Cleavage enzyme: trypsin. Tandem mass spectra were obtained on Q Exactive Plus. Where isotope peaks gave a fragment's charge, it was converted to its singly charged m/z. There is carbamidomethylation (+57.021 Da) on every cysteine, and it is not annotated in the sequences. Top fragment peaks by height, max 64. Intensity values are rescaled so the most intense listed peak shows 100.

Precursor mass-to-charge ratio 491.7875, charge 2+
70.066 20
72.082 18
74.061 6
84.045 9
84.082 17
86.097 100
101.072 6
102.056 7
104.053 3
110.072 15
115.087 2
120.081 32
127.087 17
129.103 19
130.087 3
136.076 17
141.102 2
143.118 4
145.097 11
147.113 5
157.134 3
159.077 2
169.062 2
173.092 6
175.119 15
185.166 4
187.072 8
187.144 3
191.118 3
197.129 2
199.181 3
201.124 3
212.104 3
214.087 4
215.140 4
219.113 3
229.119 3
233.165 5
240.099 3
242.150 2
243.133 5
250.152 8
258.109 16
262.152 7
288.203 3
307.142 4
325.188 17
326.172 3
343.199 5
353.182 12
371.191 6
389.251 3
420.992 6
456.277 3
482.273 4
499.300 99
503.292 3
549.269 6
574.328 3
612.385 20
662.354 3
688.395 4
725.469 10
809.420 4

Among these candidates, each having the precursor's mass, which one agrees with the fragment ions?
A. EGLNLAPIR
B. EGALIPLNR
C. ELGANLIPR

Option B. Matched b and y ions: 3 for A, 8 for B and 4 for C.

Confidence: almost certain, 98%
Annotation:
175.12 → y1
499.30 → y4
250.15 → y4^2
612.39 → y5
725.47 → y6
187.07 → b2
258.11 → b3
371.19 → b4
482.27 → y4-NH3
169.06 → b2-H2O
240.10 → b3-H2O
353.18 → b4-H2O
102.06 → a1
159.08 → a2
343.20 → a4
242.15 → GAL internal
325.19 → PLN internal
70.07 → immonium P
84.05 → immonium E-H2O
86.10 → immonium L/I